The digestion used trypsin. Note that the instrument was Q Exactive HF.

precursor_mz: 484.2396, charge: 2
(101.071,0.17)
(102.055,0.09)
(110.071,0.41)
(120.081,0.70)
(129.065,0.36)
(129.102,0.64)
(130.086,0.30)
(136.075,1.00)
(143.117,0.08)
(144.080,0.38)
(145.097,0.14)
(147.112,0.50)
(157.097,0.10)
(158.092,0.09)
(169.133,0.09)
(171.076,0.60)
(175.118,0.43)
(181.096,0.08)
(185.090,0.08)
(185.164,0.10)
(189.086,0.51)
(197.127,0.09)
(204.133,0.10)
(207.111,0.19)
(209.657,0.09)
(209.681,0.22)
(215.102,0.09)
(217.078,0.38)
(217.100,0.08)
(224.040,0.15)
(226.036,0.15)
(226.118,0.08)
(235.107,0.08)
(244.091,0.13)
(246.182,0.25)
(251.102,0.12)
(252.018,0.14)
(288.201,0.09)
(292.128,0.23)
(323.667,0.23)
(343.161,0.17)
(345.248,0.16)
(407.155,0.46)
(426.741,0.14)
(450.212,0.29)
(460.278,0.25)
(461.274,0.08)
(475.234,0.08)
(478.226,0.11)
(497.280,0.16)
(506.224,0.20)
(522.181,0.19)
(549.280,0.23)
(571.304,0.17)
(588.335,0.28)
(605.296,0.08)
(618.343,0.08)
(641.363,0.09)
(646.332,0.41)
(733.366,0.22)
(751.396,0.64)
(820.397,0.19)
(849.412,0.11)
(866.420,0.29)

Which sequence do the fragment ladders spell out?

The precursor m/z of 484.2396 at charge 2+ translates to a neutral mass of 966.465 Da.

Reading from the C-terminal end, the y series starts at water plus a proton (19.018):
y1 147.112: +128.094 = K
y2 246.182: +99.070 = V
y3 345.248: +99.066 = V
y4 460.278: +115.030 = D
y5 588.335: +128.057 = Q
y6 751.396: +163.061 = Y
y7 866.420: +115.024 = D
From the end of the y ladder to the whole peptide (MH+): 101.05 = T

TDYQDVVK matches; calculated mass 966.466 Da.

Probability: 99%
Peak annotations:
mz,ion
147.112,y1
246.182,y2
345.248,y3
460.278,y4
588.335,y5
751.396,y6
866.420,y7
217.078,b2
129.102,y1-H2O
130.086,y1-NH3
571.304,y5-NH3
849.412,y7-NH3
189.086,a2
475.234,prec-H2O 2+
343.161,internal QDV
407.155,internal DYQ
506.224,internal YQDV
522.181,internal DYQD
101.071,immonium Q
136.075,immonium Y